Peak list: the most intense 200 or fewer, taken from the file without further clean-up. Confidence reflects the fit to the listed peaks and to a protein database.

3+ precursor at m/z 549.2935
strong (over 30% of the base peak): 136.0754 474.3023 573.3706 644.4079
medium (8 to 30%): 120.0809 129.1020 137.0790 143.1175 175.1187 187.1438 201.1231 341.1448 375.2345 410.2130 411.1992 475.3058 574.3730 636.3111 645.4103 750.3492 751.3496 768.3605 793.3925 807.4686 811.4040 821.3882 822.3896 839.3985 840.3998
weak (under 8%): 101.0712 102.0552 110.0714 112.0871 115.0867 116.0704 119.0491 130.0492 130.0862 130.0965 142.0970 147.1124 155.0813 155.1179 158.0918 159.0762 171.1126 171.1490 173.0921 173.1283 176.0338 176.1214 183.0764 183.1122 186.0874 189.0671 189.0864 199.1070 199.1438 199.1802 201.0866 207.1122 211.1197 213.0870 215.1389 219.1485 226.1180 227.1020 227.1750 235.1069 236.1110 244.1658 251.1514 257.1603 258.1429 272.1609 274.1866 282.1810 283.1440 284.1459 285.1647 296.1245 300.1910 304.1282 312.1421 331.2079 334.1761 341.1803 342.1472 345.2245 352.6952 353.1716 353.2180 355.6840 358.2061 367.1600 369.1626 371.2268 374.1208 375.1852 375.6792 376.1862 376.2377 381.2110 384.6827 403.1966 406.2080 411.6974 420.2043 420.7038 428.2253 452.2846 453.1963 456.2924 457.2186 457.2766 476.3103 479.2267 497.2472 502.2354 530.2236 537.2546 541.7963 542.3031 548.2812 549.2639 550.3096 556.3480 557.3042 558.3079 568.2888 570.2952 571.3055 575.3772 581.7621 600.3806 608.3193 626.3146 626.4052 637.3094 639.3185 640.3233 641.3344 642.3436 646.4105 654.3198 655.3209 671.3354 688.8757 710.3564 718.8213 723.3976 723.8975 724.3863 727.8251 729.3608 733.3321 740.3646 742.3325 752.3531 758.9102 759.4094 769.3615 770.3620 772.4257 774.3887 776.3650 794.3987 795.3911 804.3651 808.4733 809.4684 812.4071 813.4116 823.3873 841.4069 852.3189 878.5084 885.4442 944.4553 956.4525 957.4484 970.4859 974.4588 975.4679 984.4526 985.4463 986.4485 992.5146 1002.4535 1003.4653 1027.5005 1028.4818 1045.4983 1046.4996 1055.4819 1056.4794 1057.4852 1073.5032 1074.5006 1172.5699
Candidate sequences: {"EAARPENAYAVVTVR": 0.99}
PTMs: none | Molecular formula: C71H116N22O23 | Theoretical neutral mass: 1644.8584 Da | Mass error: +0.2 ppm | Intensity explained: 77% | Backbone bonds with an ion: 12 of 14 | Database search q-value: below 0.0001 | From protein: IP09724p (Dmel\CG15877, Q9W019) | Residues: 136-150 | Observed mass: 1644.859 Da | Order taken from the database: A3-R4, P5-E6
Peak assignments: 136.0754 -> imm. Y | 644.4079 -> y6 | 474.3023 -> y4 | 573.3706 -> y5 | 839.3985 -> b8 | 375.2345 -> y3 | 175.1187 -> y1 | 821.3882 -> b8-H2O | 645.4103 -> y6 13C | 811.4040 -> a8 | 750.3492 -> b7-H2O | 410.2130 -> b4-H2O | 807.4686 -> y7 | 475.3058 -> y4 13C | 840.3998 -> b8 13C | 574.3730 -> y5 13C | 822.3896 -> b8-H2O 13C | 411.1992 -> b4-NH3 | 768.3605 -> b7 | 143.1175 -> int(AV-CO) | 137.0790 -> imm. Y 13C | 751.3496 -> b7-H2O 13C | 201.1231 -> int(VT) | 341.1448 -> int(PEN) | 207.1122 -> int(AY-CO) | 173.1283 -> int(VT-CO) | 812.4071 -> a8 13C | 358.2061 -> y3-NH3 | 808.4733 -> y7 13C | 235.1069 -> int(AY) | 102.0552 -> a1 | 257.1603 -> y2-NH3 | 171.1126 -> int(AV) | 1002.4535 -> b9 | 723.8975 -> y13^2 13C | 723.3976 -> y13^2 | 1073.5032 -> b10 | 1074.5006 -> b10 13C | 984.4526 -> b9-H2O | 173.0921 -> a2 | 158.0918 -> y1-NH3 | 769.3615 -> b7 13C | 274.1866 -> y2 | 1055.4819 -> b10-H2O | 646.4105 -> y6 13C2 | 171.1490 -> int(VV-CO) | 420.2043 -> b8^2 | 227.1020 -> int(PE) | 841.4069 -> b8 13C2 | 1056.4794 -> b10-H2O 13C | 654.3198 -> b6 | 376.2377 -> y3 13C | 575.3772 -> y5 13C2 | 1045.4983 -> a10 | 823.3873 -> b8-H2O 13C2 | 457.2766 -> y4-NH3 | 375.6792 -> b7-H2O^2 | 199.1070 -> int(PE-CO) | 199.1438 -> int(VV) | 428.2253 -> b4 | 1003.4653 -> b9 13C | 282.1810 -> int(VVT-H2O) | 759.4094 -> y14^2 13C | 112.0871 -> imm. R-NH3 | 752.3531 -> b7-H2O 13C2 | 420.7038 -> b8^2 13C | 1046.4996 -> a10 13C | 183.0764 -> b2-H2O | 183.1122 -> int(VT-H2O) | 878.5084 -> y8 | 300.1910 -> int(VVT) | 758.9102 -> y14^2 | 371.2268 -> int(AVVT) | 1172.5699 -> b11 | 813.4116 -> a8 13C2 | 655.3209 -> b6 13C | 201.0866 -> b2 | 456.2924 -> y4-H2O | 176.1214 -> y1 13C | 556.3480 -> y5-NH3 | 497.2472 -> int(RPEN) | 537.2546 -> b10^2 | 236.1110 -> int(AY) 13C | 740.3646 -> a7 | 770.3620 -> b7 13C2 | 334.1761 -> int(YAV) | 384.6827 -> b7^2 | 1057.4852 -> b10-H2O 13C2 | 476.3103 -> y4 13C2 | 186.0874 -> int(NA) | 342.1472 -> int(PEN) 13C

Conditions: Origin (species): Drosophila melanogaster. Digest: trypsin. Spectra were acquired by HCD fragmentation; the instrument was Q Exactive.